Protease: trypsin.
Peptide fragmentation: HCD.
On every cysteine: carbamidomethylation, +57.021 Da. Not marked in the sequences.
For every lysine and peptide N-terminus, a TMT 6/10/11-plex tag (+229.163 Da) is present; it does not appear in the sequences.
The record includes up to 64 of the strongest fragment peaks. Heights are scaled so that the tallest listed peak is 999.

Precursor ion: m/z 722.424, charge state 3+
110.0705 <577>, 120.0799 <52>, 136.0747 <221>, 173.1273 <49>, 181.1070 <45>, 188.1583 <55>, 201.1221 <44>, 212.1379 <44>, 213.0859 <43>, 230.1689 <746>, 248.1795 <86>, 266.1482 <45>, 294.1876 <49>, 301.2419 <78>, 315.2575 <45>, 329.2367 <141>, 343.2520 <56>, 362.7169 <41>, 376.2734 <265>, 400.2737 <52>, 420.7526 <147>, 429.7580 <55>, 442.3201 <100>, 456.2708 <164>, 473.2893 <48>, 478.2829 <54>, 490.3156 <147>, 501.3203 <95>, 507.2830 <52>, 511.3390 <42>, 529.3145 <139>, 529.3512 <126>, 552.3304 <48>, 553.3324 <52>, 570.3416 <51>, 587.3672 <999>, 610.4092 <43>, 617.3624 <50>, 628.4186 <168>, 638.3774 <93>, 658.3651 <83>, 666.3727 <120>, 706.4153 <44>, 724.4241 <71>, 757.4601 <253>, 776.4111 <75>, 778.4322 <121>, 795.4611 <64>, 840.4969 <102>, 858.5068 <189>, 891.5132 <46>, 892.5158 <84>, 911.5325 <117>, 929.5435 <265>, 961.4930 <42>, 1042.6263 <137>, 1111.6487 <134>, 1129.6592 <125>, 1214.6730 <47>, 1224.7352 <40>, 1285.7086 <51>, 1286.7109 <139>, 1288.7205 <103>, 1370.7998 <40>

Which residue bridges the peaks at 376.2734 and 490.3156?
For a gap of 114.0422, the match is asparagine (N), with residue mass 114.0429.

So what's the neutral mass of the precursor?
Using (m/z − 1.00728) × 3, the mass is 2164.250 Da.

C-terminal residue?
K = lysine.

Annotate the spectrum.
ion	m/z
y(1)	376.27
y(2)	490.32
y(3)	587.37
y(3)²⁺	294.19
y(4)	724.42
y(4)²⁺	362.72
y(5)	795.46
b(1)	329.24
b(2)	442.32
b(3)	529.35
b(4)	628.42
b(5)	757.46
b(6)	858.51
b(7)	929.54
b(8)	1042.63
b(9)	1129.66
b(11)	1370.80
y(2)-NH3	473.29
y(3)-NH3	570.34
y(4)-H2O	706.42
y(5)-NH3	778.43
b(3)-H2O	511.34
b(4)-H2O	610.41
b(6)-H2O	840.50
b(7)-H2O	911.53
b(9)-H2O	1111.65
b(10)-H2O	1224.74
a(1)	301.24
int LS-CO	173.13
int LS	201.12
H immonium	110.07
cleaved tag	230.17

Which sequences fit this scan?
VLSVETALSIQAHPNK
Certainty: firm

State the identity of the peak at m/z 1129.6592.
Assignment for m/z 1129.6592: b(9), i.e. the first 9 residues (VLSVETALS), charge 1+.

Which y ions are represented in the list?
y1, y2, y3, y4 and y5.

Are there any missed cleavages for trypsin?
None were missed.